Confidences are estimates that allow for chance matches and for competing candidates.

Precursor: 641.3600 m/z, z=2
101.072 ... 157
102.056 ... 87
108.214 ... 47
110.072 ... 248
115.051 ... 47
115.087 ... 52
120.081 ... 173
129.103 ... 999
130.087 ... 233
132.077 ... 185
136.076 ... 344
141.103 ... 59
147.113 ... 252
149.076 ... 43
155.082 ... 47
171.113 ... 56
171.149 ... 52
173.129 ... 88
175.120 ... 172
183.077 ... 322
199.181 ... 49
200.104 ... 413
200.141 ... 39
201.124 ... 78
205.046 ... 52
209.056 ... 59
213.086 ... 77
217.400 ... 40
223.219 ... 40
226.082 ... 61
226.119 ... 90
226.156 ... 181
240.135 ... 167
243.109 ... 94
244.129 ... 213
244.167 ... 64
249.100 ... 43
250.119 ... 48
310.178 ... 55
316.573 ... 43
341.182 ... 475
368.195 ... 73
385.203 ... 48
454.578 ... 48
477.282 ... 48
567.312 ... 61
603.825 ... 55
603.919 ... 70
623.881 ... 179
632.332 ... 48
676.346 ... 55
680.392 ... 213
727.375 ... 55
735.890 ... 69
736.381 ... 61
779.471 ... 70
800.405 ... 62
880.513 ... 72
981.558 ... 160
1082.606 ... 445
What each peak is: [(147.11, "y1 +K"), (310.18, "y2 +Y"), (567.31, "y4 +EK"), (680.39, "y5 +L"), (779.47, "y6 +V"), (880.51, "y7 +T"), (981.56, "y8 +T"), (1082.61, "y9 +T"), (200.10, "b2 +AQ"), (129.10, "y1-H2O"), (130.09, "y1-NH3"), (183.08, "b2-NH3"), (101.07, "Q immonium"), (102.06, "E immonium"), (136.08, "Y immonium")]
Top hit: AQTTTVLEKYK
Confidence: high
Formula: C57H96N14O19; Precursor mass error: +6.1 ppm; Protein's organism: Homo sapiens

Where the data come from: The origin of the sample is Homo sapiens. Sample conditions: material: peripheral blood mononuclear cells; treatment: inflammatory stimulation plus dexamethasone; extract: cytoplasmic proteins. The protein sample was treated with trypsin for digestion. Spectra were acquired by HCD fragmentation.